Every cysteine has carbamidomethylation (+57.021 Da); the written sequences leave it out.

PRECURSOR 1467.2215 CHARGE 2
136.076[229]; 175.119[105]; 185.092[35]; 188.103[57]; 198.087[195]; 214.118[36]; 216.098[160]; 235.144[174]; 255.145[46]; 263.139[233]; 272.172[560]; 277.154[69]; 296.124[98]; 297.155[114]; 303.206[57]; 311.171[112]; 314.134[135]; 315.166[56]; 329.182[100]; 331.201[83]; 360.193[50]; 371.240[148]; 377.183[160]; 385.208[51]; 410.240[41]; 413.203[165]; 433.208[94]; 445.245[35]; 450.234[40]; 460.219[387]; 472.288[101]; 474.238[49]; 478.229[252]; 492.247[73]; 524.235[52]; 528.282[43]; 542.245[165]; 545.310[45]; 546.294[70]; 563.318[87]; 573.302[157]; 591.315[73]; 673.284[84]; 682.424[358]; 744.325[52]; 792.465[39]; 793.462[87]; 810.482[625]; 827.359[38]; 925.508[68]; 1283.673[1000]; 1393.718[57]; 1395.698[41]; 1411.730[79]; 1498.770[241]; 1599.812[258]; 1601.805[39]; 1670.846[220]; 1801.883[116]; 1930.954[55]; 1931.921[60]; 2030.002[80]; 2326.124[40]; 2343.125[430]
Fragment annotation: y1 +R = 175.119, y2 +P = 272.172, y3 +V = 371.240, y4 +T = 472.288, y6 +PL = 682.424, y7 +Q = 810.482, y8 +D = 925.508, y11 +PNF = 1283.673, y12 +Q = 1411.730, y13 +S = 1498.770, y14 +T = 1599.812, y15 +A = 1670.846, y16 +M = 1801.883, y18 +VE = 2030.002, y21 +PSE = 2343.125, b2 +YV = 263.139, b3 +N = 377.183, b4 +T = 478.229, b5 +L = 591.315, y2-17 = 255.145, y7-18 = 792.465, y7-17 = 793.462, y12-18 = 1393.718, b4-18 = 460.219, b5-18 = 573.302, a2 = 235.144, a4 = 450.234, a5 = 563.318, int(PS) = 185.092, int(NT-28) = 188.103, int(NT-18) = 198.087, int(VN) = 214.118, int(NT) = 216.098, int(PSE-18) = 296.124, int(VNT-18) = 297.155, int(NTL-18) = 311.171, int(PSE) = 314.134, int(VNT) = 315.166, int(NTL) = 329.182, int(PSEV) = 413.203, int(PSEVE) = 542.245, int(PSEVEM) = 673.284, Imm-Y = 136.076
Peptide call: YVNTLPSEVEMATSQPNFDQPLTVPR
How sure: confident
Runners-up: -
Error: +0.3 ppm | Bonds covered: 18 of 25 | From protein: Large subunit GTPase 1 homolog (LOC118272615, A0A9R0EML1) | Location: 81-106 | Taxon: Spodoptera frugiperda | Neutral mass: 2932.428 Da

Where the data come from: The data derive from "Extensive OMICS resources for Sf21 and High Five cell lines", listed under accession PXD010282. Organisms in this study: Spodoptera frugiperda and Trichoplusia ni. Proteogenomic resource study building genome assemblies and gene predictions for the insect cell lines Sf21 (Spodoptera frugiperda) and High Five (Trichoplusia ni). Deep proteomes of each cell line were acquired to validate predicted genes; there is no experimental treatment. Experimental condition: strain: Sf21; material: cells; extract: tryptic peptides, high pH reversed-phase prefractionated; method: MaxQuant Andromeda peak list, HCD FTMS. For digestion, trypsin was used. Peaks come from MaxQuant's processed lists, in which most multiply charged fragments are given as 1+.